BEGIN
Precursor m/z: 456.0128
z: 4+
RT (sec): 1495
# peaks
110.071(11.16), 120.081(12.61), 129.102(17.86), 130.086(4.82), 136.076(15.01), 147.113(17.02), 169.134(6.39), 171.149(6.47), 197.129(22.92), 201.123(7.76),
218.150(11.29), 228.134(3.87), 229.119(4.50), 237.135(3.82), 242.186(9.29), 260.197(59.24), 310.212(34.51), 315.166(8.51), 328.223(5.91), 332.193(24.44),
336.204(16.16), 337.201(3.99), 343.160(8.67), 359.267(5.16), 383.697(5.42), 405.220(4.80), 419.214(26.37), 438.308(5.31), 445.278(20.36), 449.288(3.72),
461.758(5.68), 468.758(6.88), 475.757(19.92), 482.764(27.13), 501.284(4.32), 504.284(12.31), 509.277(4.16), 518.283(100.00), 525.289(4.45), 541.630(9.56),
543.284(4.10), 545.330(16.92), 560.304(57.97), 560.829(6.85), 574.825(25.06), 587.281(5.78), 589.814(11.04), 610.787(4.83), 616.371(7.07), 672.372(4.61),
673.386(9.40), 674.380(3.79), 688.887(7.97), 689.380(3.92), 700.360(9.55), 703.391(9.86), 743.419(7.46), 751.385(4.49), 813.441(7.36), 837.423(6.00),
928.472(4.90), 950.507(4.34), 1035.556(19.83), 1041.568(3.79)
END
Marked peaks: 110.071 immonium H; 129.102 y1-H2O; 130.086 y1-NH3; 147.113 y1; 171.149 a2; 201.123 y2-NH3; 218.150 y2; 228.134 internal IN; 229.119 internal ID; 237.135 internal VH; 315.166 y3-NH3; 332.193 y3; 336.204 b3; 337.201 y6 2+; 343.160 internal DIN; 445.278 y4; 449.288 b4; 482.764 b8 2+; 509.277 b9-H2O 2+; 518.283 b9 2+; 541.630 y14 3+; 560.304 y5; 574.825 b10 2+; 673.386 y6; 688.887 b12 2+; 743.419 y13 2+; 1035.556 b9
Top hit: VVHLTEREAIIDINAK
Conf.: 99%
Formula: C80H137N23O25; Theoretical neutral mass: 1820.0156 Da; Explained intensity: 53%; Cleavages seen: 11 of 15

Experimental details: The study's record names Cellulophaga lytica and Pseudosulfitobacter pseudonitzschiae. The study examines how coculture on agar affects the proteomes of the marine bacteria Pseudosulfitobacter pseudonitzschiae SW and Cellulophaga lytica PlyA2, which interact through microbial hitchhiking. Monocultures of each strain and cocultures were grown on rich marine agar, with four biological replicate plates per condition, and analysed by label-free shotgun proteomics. Recorded for this sample: material: cells from agar colonies; medium: RMAR agar (1.2% agar). Digestion of the proteins employed trypsin. Tandem mass spectra were obtained on Orbitrap Exploris 480 by means of HCD fragmentation.